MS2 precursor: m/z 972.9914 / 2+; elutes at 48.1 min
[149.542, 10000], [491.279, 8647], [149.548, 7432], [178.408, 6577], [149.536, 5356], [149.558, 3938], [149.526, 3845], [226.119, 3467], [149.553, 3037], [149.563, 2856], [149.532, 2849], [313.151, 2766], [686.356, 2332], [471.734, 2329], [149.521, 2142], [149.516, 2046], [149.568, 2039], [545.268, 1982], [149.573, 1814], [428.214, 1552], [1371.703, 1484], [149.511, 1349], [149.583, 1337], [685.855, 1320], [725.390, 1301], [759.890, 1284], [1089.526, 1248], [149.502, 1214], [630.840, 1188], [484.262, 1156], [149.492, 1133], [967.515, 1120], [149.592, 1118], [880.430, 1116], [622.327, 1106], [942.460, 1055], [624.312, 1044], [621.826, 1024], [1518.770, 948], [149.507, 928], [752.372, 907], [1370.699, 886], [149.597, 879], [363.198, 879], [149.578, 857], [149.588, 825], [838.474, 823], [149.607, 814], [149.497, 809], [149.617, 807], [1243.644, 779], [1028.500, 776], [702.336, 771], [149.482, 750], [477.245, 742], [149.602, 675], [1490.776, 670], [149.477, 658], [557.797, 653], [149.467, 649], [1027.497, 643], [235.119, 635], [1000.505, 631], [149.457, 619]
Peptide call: [+304.2071]-ADPHLEFQQFPQSP - 0.99
Calculated mass: 1943.9702 Da
Explained intensity: 18%
Protein match: Proton-coupled folate transporter (SLC46A1, Q96NT5)
Residues the ladder does not order: A1-D2, P3-H4, P11-P14
Peak annotations: 428.214 [y4], 491.279 [b2], 725.390 [b4], 838.474 [b5], 967.515 [b6], 557.797 [b7^2+], 621.826 [b8^2+], 1370.699 [b9], 685.855 [b9^2+], 313.151 [y3-18], 622.327 [b8^2+ 13C]

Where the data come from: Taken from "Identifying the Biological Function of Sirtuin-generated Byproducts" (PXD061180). Sample origin: Homo sapiens. Digested with trypsin. Spectra were recorded on Orbitrap Fusion Lumos using HCD fragmentation.